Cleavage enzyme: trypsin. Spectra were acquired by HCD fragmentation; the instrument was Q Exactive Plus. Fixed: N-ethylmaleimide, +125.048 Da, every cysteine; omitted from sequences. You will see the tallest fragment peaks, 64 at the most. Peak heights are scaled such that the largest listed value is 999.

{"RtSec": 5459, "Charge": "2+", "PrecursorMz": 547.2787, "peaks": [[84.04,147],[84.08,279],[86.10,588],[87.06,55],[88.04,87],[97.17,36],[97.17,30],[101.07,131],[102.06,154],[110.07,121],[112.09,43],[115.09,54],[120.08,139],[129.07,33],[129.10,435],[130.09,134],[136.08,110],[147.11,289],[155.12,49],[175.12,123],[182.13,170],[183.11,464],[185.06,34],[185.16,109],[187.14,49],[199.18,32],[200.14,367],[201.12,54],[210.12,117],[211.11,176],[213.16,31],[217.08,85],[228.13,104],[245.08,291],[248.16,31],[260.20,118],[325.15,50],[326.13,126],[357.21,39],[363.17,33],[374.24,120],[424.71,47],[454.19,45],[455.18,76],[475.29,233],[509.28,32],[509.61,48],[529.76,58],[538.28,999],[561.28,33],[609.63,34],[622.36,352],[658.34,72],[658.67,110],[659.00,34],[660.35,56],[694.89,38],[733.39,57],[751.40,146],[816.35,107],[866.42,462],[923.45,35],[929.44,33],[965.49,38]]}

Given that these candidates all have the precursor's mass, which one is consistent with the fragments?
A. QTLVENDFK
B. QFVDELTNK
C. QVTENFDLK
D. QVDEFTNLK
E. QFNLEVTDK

The answer is D, QVDEFTNLK. Matched b and y ions per candidate: 2 for A, 3 for B, 5 for C, 9 for D and 2 for E.

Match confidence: secure
Peak labels: 147.11 = y1 | 260.20 = y2 | 374.24 = y3 | 475.29 = y4 | 622.36 = y5 | 751.40 = y6 | 866.42 = y7 | 965.49 = y8 | 228.13 = b2 | 129.10 = y1-H2O | 130.09 = y1-NH3 | 357.21 = y3-NH3 | 733.39 = y6-H2O | 424.71 = y7-H2O++ | 210.12 = b2-H2O | 211.11 = b2-NH3 | 325.15 = b3-H2O | 326.13 = b3-NH3 | 454.19 = b4-H2O | 455.18 = b4-NH3 | 816.35 = b7-H2O | 929.44 = b8-H2O | 101.07 = a1 | 200.14 = a2 | 538.28 = precursor-H2O++ | 217.08 = internal-DE-CO | 245.08 = internal-DE | 363.17 = internal-FTN | 84.04 = Imm-E-H2O | 84.08 = Imm-K-NH3 | 86.10 = Imm-L/I | 87.06 = Imm-N | 88.04 = Imm-D | 102.06 = Imm-E | 120.08 = Imm-F